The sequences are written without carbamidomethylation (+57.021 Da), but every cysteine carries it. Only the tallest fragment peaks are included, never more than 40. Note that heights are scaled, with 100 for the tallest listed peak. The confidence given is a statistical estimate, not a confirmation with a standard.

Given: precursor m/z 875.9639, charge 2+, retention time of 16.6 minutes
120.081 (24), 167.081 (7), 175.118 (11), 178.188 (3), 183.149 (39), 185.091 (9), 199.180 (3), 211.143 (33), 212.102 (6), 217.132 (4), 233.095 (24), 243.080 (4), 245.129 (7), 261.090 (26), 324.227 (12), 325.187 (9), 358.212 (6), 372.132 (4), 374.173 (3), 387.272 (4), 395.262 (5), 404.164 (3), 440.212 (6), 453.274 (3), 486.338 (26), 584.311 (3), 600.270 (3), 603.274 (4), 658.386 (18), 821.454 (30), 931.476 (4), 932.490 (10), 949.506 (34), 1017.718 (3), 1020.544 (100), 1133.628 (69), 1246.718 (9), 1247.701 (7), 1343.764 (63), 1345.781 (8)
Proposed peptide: EMFPIIAQYGDVLVR
Confidence: confident
Molecular formula: C81H127N19O22S
Mass error: +0.5 ppm
Bond coverage: 11 of 14
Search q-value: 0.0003
Measured neutral mass: 1749.913 Da
Fragment annotation: 175.118 y1, 387.272 y3, 486.338 y4, 658.386 y6, 821.454 y7, 949.506 y8, 1020.544 y9, 1133.628 y10, 1246.718 y11, 1343.764 y12, 261.090 b2, 932.490 y8-17, 243.080 b2-18, 233.095 a2, 183.149 internal PI-28, 211.143 internal PI, 217.132 internal FP-28, 245.129 internal FP, 324.227 internal PII, 358.212 internal FPI, 395.262 internal PIIA, 120.081 Imm-F

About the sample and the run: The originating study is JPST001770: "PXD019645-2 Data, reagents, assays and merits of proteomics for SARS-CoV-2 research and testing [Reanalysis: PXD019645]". Proteins were digested with trypsin. The instrument in this experiment was Orbitrap Fusion Lumos.